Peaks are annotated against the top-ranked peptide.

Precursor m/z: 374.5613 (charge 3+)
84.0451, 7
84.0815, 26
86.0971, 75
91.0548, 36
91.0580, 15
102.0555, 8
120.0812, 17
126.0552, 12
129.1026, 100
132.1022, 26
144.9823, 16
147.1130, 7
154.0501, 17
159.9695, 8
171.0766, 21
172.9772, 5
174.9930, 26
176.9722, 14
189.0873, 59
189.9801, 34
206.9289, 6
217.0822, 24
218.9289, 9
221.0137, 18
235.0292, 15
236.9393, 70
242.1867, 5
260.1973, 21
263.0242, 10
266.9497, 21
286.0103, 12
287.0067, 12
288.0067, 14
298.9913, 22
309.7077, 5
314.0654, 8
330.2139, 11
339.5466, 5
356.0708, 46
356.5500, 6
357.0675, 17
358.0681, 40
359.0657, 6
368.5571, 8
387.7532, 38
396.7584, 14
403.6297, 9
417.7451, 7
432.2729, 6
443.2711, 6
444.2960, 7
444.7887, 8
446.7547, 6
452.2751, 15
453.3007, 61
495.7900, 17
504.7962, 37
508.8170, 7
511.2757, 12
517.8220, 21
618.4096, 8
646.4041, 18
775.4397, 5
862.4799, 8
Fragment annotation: y1 +L at 132.1022; y2 +K at 260.1973; y7 2+ at 453.3007; y8 2+ +E at 517.8220; b2 +SE at 217.0822; b7 at 862.4799; b8 2+ +K at 495.7900; y2-H2O at 242.1867; y7-H2O 2+ at 444.2960; y7-NH3 2+ at 444.7887; y8-H2O 2+ at 508.8170; a2 at 189.0873; precursor-H2O 3+ at 368.5571; internal FRK at 432.2729; immonium E-H2O at 84.0451; immonium K-NH3 at 84.0815; immonium L/I at 86.0971; immonium E at 102.0555; immonium F at 120.0812
Peptide matches:
- SEFRKTIKL - almost certain, 99%
Mods: none; Elemental formula: C51H88N14O14; Calculated monoisotopic mass: 1120.6604 Da; Cleavages seen: 4 of 8; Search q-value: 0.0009; Source protein: AMMECR1-like protein (AMMECR1L, Q6DCA0); Taxon: Homo sapiens; Observed mass: 1120.662 Da

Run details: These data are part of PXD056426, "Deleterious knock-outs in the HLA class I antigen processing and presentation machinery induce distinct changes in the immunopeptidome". Source organism: Homo sapiens. The sample: strain: HAP1; material: cultured cells; extract: HLA class I immunopeptides (W6/32 immunoprecipitation). There was no protease digestion in this experiment. Instrument = Q Exactive HF; fragmentation = HCD.